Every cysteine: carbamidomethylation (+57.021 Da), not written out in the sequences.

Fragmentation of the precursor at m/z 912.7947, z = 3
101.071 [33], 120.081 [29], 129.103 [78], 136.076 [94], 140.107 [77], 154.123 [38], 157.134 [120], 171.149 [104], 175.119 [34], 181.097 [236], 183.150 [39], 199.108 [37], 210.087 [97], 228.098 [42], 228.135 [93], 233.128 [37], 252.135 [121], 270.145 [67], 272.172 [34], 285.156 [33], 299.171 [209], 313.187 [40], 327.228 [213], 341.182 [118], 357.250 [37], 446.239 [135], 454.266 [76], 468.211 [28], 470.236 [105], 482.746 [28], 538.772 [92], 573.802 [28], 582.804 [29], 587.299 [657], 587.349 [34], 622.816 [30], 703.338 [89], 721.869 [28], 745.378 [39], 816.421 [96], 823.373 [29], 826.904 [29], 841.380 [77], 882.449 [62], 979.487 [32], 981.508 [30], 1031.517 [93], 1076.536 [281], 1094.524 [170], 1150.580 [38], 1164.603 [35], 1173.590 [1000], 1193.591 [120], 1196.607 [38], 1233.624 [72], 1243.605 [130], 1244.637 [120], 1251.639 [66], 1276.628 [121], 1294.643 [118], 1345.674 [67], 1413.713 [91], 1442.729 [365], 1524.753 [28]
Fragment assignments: 175.119 -> y1 | 272.172 -> y2 | 446.239 -> y4 | 703.338 -> y6 | 816.421 -> y7 | 979.487 -> y8 | 1076.536 -> y9 | 538.772 -> y9(2+) | 1173.590 -> y10 | 587.299 -> y10(2+) | 1244.637 -> y11 | 622.816 -> y11(2+) | 1345.674 -> y12 | 1442.729 -> y13 | 721.869 -> y13(2+) | 228.098 -> b2 | 341.182 -> b3 | 454.266 -> b4 | 1094.524 -> b11 | 1193.591 -> b12 | 1294.643 -> b13 | 210.087 -> b2-18 | 1276.628 -> b13-18 | 313.187 -> a3 | 181.097 -> int TP-18 | 199.108 -> int TP | 252.135 -> int PTA-18 | 270.145 -> int PTA | 101.071 -> Imm-Q | 136.076 -> Imm-Y
Shortlist:
* [Carbamyl]-SPLLSASHSGNVTPTAPPYLQESSPR	90%
Modified residues: carbamylation on the N-terminus
Elemental formula: C118H186N34O41
Monoisotopic mass: 2735.3515 Da
Precursor error: +3.9 ppm
Explained intensity: 67%
From protein: Type 2 phosphatidylinositol 4,5-bisphosphate 4-phosphatase (Pip4p2, Q9CZX7)
Residues: 10-35
Measured neutral mass: 2735.362 Da

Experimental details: In terms of species, the sample is from Mus musculus. Experimental condition: strain: NIH3T3; material: cell lysate; extract: biotinylated 20(S)-hydroxycholesterol probe pulldown. Protein digestion was performed with trypsin. Fragmentation technique: HCD.